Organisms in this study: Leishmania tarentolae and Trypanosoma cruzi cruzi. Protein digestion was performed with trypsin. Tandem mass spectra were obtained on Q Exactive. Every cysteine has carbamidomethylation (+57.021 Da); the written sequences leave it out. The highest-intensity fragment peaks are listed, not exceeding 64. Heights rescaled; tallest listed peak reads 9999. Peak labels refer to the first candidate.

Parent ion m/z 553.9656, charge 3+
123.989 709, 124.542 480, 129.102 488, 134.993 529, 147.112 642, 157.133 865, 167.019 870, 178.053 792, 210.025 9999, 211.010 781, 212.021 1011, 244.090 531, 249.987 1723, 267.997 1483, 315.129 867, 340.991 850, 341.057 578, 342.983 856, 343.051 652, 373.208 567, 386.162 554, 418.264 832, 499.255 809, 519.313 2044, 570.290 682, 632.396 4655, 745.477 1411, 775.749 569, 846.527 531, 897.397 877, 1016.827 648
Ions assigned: y1-H2O (129.10), y1 (147.11), a2 (157.13), int ADQ (315.13), int LTTG (373.21), y4 (418.26), b5 (499.26), y5 (519.31), b6 (570.29), y6 (632.40), y7 (745.48), y8 (846.53), b9-H2O (897.40)
Best match: LADQAAEDTILTTGIK [99%]
Formula: C71H122N18O27
Calculated mass: 1658.8727 Da
Error: +1.4 ppm